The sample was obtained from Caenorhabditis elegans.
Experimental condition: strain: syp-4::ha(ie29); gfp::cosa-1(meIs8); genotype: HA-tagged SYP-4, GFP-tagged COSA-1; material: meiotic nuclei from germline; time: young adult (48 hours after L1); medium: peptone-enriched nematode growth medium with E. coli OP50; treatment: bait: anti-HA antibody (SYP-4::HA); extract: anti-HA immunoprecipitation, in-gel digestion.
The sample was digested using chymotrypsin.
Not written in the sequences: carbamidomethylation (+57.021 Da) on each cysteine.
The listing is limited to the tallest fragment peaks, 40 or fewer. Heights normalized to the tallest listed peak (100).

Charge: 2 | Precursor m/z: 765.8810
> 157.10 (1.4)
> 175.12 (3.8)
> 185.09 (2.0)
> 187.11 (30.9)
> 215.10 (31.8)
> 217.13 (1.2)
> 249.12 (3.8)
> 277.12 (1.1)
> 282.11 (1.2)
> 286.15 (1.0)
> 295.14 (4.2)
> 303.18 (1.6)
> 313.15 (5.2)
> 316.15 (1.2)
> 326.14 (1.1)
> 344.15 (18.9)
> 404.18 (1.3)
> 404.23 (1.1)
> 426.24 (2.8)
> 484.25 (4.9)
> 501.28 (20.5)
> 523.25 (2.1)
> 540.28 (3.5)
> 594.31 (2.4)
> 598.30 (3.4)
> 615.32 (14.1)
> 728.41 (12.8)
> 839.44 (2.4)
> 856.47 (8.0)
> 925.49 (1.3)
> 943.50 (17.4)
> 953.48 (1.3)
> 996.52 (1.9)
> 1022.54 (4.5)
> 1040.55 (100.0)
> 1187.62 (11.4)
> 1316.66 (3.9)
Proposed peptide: DVEFPSQLNPTQR (prob. 99%)
Mods: none
Calculated mass: 1529.7474 Da
Error: +0.0 ppm
Bonds covered: 11 of 12
Protein: DnaJ homolog subfamily B member 13 (dnj-13, Q20774)
Residues: 312-324
Order not fixed by the main ion series: D1-V2
What each peak is: internal-PS-CO 157.10; y1 175.12; internal-PS 185.09; a2 187.11; b2 215.10; internal-EF-CO 249.12; internal-EF 277.12; y2-NH3 286.15; internal-PSQ-H2O 295.14; y2 303.18; internal-PSQ 313.15; a3 316.15; b3-H2O 326.14; b3 344.15; y3 404.23; internal-PSQL 426.24; y4-NH3 484.25; y4 501.28; internal-PSQLN 540.28; y10 2+ 594.31; y5-NH3 598.30; y5 615.32; y6 728.41; y7-NH3 839.44; y7 856.47; y8-H2O 925.49; y8 943.50; y9-H2O 1022.54; y9 1040.55; y10 1187.62; y11 1316.66